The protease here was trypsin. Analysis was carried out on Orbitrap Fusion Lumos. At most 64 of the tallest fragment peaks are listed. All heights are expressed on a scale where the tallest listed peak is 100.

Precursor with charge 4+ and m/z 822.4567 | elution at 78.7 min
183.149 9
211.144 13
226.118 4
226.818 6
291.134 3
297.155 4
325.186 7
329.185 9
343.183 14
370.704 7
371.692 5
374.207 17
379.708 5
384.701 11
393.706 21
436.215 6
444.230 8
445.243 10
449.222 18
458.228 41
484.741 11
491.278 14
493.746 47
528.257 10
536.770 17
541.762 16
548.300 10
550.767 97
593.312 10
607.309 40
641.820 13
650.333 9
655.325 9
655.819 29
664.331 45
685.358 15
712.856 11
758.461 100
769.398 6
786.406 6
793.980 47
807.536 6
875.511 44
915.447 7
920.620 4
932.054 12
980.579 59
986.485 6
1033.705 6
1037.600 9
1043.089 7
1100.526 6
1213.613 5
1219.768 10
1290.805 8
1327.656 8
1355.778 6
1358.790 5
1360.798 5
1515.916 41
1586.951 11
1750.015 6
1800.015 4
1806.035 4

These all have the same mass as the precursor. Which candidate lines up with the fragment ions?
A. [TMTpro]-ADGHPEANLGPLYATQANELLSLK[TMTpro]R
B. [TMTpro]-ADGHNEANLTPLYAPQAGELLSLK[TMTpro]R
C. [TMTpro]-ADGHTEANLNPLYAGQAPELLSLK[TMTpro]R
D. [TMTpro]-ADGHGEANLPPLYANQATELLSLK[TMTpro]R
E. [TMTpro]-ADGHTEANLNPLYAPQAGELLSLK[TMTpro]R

E, namely [TMTpro]-ADGHTEANLNPLYAPQAGELLSLK[TMTpro]R. The b and y ions that match come to 7 for A, 21 for B, 30 for C, 9 for D and 32 for E.

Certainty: confident, 99%
Peak identities: y4 at 807.536 | y5 at 920.620 | y6 at 1033.705 | y8 at 1219.768 | y9 at 1290.805 | y11 at 1515.916 | y11^2 at 758.461 | y12 at 1586.951 | y12^2 at 793.980 | y13 at 1750.015 | y13^2 at 875.511 | y14^2 at 932.054 | y15^2 at 980.579 | y16^2 at 1037.600 | b2 at 491.278 | b3 at 548.300 | b4 at 685.358 | b4^2 at 343.183 | b5 at 786.406 | b5^2 at 393.706 | b6 at 915.447 | b6^2 at 458.228 | b7 at 986.485 | b7^2 at 493.746 | b8 at 1100.526 | b8^2 at 550.767 | b9 at 1213.613 | b9^2 at 607.309 | b10 at 1327.656 | b10^2 at 664.331 | b11^2 at 712.856 | b12^2 at 769.398 | b5-H2O^2 at 384.701 | b6-H2O^2 at 449.222 | b7-H2O^2 at 484.741 | b8-H2O^2 at 541.762 | b10-H2O^2 at 655.325 | b10-NH3^2 at 655.819 | int. PL-CO at 183.149 | int. PL at 211.144 | int. PQ at 226.118 | int. APQ at 297.155 | int. LNP at 325.186 | int. PLY at 374.207 | int. PLYA at 445.243